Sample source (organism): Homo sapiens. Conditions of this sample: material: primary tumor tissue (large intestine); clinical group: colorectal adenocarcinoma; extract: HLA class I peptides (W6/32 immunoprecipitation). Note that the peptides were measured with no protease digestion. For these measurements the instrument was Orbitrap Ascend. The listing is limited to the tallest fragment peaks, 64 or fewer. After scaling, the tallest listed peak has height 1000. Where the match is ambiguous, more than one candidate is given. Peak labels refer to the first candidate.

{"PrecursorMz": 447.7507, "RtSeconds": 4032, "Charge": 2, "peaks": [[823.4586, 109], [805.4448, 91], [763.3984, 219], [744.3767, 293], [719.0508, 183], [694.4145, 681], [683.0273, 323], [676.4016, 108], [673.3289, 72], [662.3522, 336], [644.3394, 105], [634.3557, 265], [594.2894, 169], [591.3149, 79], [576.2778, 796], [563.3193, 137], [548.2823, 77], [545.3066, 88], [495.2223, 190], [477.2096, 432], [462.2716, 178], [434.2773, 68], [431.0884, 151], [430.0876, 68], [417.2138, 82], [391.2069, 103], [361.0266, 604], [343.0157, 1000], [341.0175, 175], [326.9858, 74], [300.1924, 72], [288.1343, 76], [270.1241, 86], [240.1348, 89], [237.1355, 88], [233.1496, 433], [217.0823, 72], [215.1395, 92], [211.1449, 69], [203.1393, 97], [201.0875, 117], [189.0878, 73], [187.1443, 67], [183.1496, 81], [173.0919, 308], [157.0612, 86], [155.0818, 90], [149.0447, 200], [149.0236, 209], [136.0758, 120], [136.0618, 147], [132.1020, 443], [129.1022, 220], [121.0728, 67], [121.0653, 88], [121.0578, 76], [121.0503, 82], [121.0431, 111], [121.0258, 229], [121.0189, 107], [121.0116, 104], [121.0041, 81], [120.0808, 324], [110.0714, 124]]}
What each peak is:
y1	132.1020
y2	233.1496
y6	694.4145
y7	823.4586
b2	201.0875
b6	662.3522
b7	763.3984
y2-18	215.1395
y6-18	676.4016
y7-18	805.4448
b6-18	644.3394
a2	173.0919
a6	634.3557
internal KYGL	462.2716
imm. Y	136.0758
Candidate sequences:
1) AEKYGLTL - 95%
Elemental formula: C41H67N9O13; Backbone bonds with an ion: 4 of 7; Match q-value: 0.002; Observed mass: 893.487 Da